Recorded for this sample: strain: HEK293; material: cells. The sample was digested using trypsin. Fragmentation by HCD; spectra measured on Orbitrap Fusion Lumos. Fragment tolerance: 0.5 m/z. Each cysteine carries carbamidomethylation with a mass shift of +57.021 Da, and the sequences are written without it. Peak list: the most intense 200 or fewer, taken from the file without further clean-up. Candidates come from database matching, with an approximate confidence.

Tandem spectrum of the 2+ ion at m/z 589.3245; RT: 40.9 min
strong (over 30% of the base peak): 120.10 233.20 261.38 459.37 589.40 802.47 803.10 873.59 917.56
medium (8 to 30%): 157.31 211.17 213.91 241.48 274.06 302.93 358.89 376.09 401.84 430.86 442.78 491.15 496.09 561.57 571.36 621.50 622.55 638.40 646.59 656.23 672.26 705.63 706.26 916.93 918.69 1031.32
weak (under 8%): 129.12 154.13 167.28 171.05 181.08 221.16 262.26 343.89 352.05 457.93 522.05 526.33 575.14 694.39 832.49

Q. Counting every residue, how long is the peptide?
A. Residues: 10.

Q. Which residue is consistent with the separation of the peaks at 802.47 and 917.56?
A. Gap of 115.09 observed, consistent with residue mass 115.03 for aspartate (D).

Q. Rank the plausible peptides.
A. FLDDLKALDK, near certain

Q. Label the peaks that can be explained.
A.
mz,ion
802.47,y7
401.84,y7(2+)
917.56,y8
459.37,y8(2+)
261.38,b2
376.09,b3
491.15,b4
1031.32,b9
129.12,y1-18
233.20,a2
918.69,y8 13C

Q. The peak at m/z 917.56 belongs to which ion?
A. m/z 917.56 represents y8, namely the last 8 residues (DDLKALDK), charge 1+.

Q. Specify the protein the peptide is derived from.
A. Syntaxin-binding protein 2 (STXBP2, Q15833, Homo sapiens), residues 576 to 585.

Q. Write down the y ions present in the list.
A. y7 and y8.